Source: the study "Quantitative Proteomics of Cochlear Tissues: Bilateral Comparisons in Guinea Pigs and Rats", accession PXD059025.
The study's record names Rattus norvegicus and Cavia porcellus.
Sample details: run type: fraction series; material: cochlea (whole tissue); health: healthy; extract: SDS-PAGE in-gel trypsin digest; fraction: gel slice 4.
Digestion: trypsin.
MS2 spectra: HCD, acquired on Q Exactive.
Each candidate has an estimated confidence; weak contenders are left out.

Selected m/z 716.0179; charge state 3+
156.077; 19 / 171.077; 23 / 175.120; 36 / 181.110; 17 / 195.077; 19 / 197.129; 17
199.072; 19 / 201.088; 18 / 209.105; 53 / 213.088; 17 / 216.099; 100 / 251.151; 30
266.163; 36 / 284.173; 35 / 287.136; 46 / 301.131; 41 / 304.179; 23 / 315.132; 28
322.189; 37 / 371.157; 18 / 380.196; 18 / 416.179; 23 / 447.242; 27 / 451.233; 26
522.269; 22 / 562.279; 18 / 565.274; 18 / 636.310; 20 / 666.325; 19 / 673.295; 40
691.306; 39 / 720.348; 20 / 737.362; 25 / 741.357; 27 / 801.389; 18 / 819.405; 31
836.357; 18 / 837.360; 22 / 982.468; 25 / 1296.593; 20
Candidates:
#1 TNAEIHAINEAYKEDYHK (confident, 99%)
Modified residues: none; Calculated monoisotopic mass: 2145.0127 Da; Precursor mass error: +8.9 ppm; Intensity explained: 70%; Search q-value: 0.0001; Species: Cavia porcellus; Residues whose order the peaks leave open: T1-N2, I5-H6, N9-A11, E14-D15, H17-K18
Fragment matches: 216.099 -> b_2+, 209.105 -> internal HA, 287.136 -> b_3+, 301.131 -> internal YH, 673.295 -> y_5-H2O+, 691.306 -> y_5+, 322.189 -> internal IHA, 266.163 -> y_2-H2O+, 284.173 -> y_2+, 819.405 -> y_6+, 251.151 -> internal IH, 315.132 -> internal NAE, 447.242 -> y_3+, 451.233 -> internal AEIH, 982.468 -> y_7+, 737.362 -> b_7+, 416.179 -> b_4+, 1296.593 -> y_10+, 199.072 -> b_2-NH3+, 666.325 -> b_6+, 801.389 -> y_6-H2O+, 201.088 -> internal AE, 380.196 -> internal EIH, 181.110 -> internal HA-CO